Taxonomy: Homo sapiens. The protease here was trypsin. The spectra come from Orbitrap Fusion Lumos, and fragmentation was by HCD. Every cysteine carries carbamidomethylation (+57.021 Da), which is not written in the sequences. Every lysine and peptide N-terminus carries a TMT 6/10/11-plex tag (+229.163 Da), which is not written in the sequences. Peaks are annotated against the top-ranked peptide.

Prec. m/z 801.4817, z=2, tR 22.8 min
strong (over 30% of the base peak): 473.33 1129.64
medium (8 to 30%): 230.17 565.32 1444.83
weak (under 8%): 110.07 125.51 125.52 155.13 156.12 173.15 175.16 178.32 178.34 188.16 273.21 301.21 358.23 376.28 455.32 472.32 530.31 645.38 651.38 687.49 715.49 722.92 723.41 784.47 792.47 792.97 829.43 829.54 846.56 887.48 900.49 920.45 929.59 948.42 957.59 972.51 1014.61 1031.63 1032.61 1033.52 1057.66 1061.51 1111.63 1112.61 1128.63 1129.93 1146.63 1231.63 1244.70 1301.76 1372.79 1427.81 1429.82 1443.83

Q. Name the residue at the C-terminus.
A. K (lysine).

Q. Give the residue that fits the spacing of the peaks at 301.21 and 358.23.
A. The gap amounts to 57.02; the matching residue is glycine (G) at residue mass 57.02.

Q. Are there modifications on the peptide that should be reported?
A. No modifications to list.

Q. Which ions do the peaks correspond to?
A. 376.28 (y1) | 473.33 (y2) | 645.38 (y4) | 887.48 (y6) | 1301.76 (y8) | 651.38 (y8²⁺) | 301.21 (b1) | 358.23 (b2) | 715.49 (b3) | 957.59 (b5) | 1014.61 (b6) | 1129.64 (b7) | 565.32 (b7²⁺) | 1111.63 (b7-H2O) | 1112.61 (b7-NH3) | 273.21 (a1) | 687.49 (a3) | 929.59 (a5) | 792.47 (prec-H2O²⁺) | 792.97 (prec-NH3²⁺) | 230.17 (cleaved tag)

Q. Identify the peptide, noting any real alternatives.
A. AGKNQGDPK
Confidence: almost certain, 99%

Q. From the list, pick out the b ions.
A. b1, b2, b3, b5, b6 and b7.

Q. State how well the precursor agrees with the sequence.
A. From the calculated m/z, 801.4825, an error of -1.1 ppm follows.

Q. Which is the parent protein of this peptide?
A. Nucleolin (NCL, P19338), residues 7 to 15.